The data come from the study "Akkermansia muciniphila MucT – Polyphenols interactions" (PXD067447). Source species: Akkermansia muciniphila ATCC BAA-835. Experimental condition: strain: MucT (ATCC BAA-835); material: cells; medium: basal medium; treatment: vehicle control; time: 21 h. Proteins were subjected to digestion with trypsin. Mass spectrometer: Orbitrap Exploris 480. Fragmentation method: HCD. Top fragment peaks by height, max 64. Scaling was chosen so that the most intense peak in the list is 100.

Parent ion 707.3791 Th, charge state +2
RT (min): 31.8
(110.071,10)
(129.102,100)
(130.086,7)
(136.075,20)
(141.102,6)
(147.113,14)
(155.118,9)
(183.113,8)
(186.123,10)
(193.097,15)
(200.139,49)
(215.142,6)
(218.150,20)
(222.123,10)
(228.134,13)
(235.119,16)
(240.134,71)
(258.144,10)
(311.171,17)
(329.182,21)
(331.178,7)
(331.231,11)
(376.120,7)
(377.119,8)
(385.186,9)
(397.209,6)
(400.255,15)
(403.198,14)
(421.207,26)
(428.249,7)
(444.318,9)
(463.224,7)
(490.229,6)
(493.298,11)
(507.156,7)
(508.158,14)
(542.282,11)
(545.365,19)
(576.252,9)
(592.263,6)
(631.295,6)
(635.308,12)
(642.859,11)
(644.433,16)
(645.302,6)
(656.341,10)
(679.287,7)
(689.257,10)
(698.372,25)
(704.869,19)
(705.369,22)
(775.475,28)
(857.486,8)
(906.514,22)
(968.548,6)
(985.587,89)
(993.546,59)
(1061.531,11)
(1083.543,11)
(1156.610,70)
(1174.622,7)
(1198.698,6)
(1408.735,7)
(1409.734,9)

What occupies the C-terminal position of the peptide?
Lysine (K)

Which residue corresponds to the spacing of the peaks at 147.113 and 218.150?
A residue mass of 71.037, that of alanine (A), matches the observed gap of 71.037.

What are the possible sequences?
EKYSMMVTLLAK
Match confidence: 99%

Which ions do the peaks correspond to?
147.11 y1 +K | 218.15 y2 +A | 331.23 y3 +L | 444.32 y4 +L | 545.37 y5 +T | 644.43 y6 +V | 775.48 y7 +M | 906.51 y8 +M | 993.55 y9 +S | 1156.61 y10 +Y | 642.86 y11^2+ +K | 258.14 b2 +EK | 421.21 b3 +Y | 129.10 y1-H2O | 130.09 y1-NH3 | 200.14 y2-H2O | 240.13 b2-H2O | 403.20 b3-H2O | 490.23 b4-H2O | 698.37 precursor-H2O^2+ | 136.08 immonium Y

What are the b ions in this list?
b2 and b3.

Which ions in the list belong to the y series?
y1, y2, y3, y4, y5, y6, y7, y8, y9, y10 and y11.